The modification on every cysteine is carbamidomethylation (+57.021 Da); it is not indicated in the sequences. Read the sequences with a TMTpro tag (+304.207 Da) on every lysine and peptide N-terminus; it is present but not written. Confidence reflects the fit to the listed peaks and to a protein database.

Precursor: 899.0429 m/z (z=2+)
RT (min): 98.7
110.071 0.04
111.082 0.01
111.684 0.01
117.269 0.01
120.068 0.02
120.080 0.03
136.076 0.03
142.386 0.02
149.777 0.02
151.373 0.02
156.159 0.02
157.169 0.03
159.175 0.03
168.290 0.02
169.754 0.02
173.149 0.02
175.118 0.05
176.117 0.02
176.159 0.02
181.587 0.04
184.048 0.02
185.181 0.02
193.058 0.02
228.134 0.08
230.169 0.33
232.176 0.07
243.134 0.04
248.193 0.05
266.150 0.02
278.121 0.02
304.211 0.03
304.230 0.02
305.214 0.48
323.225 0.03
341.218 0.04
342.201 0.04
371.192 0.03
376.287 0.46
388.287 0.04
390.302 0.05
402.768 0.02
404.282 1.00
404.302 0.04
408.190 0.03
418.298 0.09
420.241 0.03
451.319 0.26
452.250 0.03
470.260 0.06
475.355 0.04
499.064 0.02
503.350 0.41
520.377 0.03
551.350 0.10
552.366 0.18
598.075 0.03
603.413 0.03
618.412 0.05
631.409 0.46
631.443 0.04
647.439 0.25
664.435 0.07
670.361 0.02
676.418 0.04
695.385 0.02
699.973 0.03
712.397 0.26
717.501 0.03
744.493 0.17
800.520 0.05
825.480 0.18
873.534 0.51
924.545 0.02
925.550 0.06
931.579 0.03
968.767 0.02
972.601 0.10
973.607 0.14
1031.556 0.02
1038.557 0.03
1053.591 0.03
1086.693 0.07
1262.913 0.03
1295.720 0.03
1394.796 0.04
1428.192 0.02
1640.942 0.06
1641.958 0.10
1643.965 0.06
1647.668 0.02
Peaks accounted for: y1+ 451.319 | y2+ 552.366 | y3+ 712.397 | y4+ 825.480 | y5+ 924.545 | y6+ 1053.591 | b1+ 404.282 | b2+ 503.350 | b3+ 631.409 | b4+ 744.493 | b5+ 873.534 | b6+ 972.601 | a1+ 376.287 | a2+ 475.355 | a3+ 603.413 | int. VQ 228.134 | int. LE 243.134 | int. VQL 341.218 | int. LEV 342.201 | int. QLE 371.192 | int. VQLE 470.260 | intact tag 305.214
Sequences that fit:
1. VVQLEVLCTK (99%)
Molecular formula: C68[13C]14H143N15[15N]4O22S | Precursor mass error: -0.8 ppm | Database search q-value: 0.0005 | Protein's organism: Mus musculus | Order not shown by the fragments: none

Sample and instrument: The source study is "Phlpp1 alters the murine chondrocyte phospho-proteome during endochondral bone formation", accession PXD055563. Organism: Mus musculus. Conditions of this sample: material: chondrocytes; extract: total protein (unenriched); fraction: 03. enzyme=trypsin. The peptides were measured on Orbitrap Fusion Lumos.